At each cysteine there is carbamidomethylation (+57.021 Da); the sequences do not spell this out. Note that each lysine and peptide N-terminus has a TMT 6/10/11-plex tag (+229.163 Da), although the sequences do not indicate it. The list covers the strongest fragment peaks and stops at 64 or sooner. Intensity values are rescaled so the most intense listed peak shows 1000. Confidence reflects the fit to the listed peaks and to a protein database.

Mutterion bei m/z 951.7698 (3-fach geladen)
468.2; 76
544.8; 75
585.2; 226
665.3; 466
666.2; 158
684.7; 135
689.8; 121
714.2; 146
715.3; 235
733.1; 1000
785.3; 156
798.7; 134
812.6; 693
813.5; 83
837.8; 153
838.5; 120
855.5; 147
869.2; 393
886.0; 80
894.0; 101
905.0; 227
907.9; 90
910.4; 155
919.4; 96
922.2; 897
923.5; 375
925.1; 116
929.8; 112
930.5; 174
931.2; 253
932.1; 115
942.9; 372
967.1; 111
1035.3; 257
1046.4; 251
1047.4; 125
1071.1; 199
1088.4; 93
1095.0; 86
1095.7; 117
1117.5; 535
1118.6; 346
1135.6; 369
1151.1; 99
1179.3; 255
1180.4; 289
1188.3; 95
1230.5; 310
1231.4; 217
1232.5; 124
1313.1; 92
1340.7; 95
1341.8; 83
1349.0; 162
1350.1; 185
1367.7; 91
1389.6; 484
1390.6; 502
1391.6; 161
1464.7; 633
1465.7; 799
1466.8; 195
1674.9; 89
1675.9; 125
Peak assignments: 585.2 (y4), 714.2 (y5), 785.3 (y6), 1046.4 (y8), 1117.5 (y9), 1230.5 (y10), 1367.7 (y11), 684.7 (y11^2), 1464.7 (y12), 733.1 (y12^2), 1674.9 (y14), 837.8 (y14^2), 1095.0 (y18^2), 665.3 (b3), 1389.6 (b9), 812.6 (b11^2), 869.2 (b12^2), 1035.3 (b15^2), 666.2 (b3+i), 1047.4 (y8+i), 1118.6 (y9+i), 1231.4 (y10+i), 1390.6 (b9+i)
Candidate peptides:
1) FCQPCPCPLPHLANFAESCYR | near certain, 99%
Chemical formula: C122[13C]4H186N33[15N]O34S4
Calculated mass: 2852.2858 Da
Precursor error: +0.6 ppm
Explained intensity: 49%
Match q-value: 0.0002
Protein match: Laminin subunit alpha-4 (Lama4, P97927)
Protein positions: 128-148
Taxon: Mus musculus
Stretches of unproven order: F1-Q3, P4-C7, P8-L9, N14-F15, S18-R21

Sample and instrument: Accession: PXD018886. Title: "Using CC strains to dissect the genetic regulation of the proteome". Organism(s): Mus musculus. Experimental condition: material: liver; strain: Collaborative Cross inbred strains (mixed); mixed: 10 Collaborative Cross mice of both sexes plus pooled reference channel. Peptides were generated by digestion with trypsin. For these measurements the instrument was Orbitrap Fusion Lumos and fragmentation was done by CID. Fragment m/z values are accurate only to about 0.5.